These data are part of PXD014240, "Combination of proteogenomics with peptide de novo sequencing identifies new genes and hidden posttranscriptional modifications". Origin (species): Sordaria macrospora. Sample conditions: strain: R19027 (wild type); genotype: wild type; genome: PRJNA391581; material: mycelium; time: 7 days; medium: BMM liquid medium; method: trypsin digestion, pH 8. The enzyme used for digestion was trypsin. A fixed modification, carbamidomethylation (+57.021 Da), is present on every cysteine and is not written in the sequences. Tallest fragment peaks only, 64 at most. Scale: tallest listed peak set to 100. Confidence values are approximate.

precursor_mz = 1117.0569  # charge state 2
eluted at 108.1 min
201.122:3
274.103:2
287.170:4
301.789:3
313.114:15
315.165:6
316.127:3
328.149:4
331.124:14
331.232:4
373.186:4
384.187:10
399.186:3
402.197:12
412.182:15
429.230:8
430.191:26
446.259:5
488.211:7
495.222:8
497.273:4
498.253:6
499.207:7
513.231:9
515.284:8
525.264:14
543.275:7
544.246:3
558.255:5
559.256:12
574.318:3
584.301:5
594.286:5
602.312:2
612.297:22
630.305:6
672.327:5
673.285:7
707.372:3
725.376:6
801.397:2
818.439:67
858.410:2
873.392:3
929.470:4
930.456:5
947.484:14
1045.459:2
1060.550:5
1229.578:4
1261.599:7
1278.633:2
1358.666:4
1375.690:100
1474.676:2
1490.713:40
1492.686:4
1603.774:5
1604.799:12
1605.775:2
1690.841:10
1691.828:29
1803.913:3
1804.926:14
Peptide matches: {"DGTGVLSIDPW[Dioxidation]LEPFQDALK": 0.90}
Modified residues: dioxidation on W11 | Backbone bonds with an ion: 13 of 19 | Species: Sordaria macrospora | Neutral mass: 2232.099 Da | Residues the ladder does not order: D1-T3, W11-L12, P14-F15, A18-K20
Annotated peaks: int. LS (201.12); b3+ (274.10); b4-H2O+ (313.11); int. GTGV (315.17); int. PW[Dioxidation] (316.13); b4+ (331.12); y3+ (331.23); int. PFQ (373.19); a5+ (402.20); b5-H2O+ (412.18); y4-NH3+ (429.23); b5+ (430.19); y4+ (446.26); int. PFQD (488.21); a6+ (515.28); b6-H2O+ (525.26); b6+ (543.28); int. PW[Dioxidation]LE (558.26); y5+ (574.32); a7+ (602.31); b7-H2O+ (612.30); b7+ (630.31); b8-H2O+ (725.38); y7+ (818.44); b9+ (858.41); y8-H2O+ (929.47); y8-NH3+ (930.46); y8+ (947.48); y10-NH3+ (1261.60); y10+ (1278.63); y11-NH3+ (1358.67); y11+ (1375.69); y12+ (1490.71); y14+ (1690.84); y15+ (1803.91)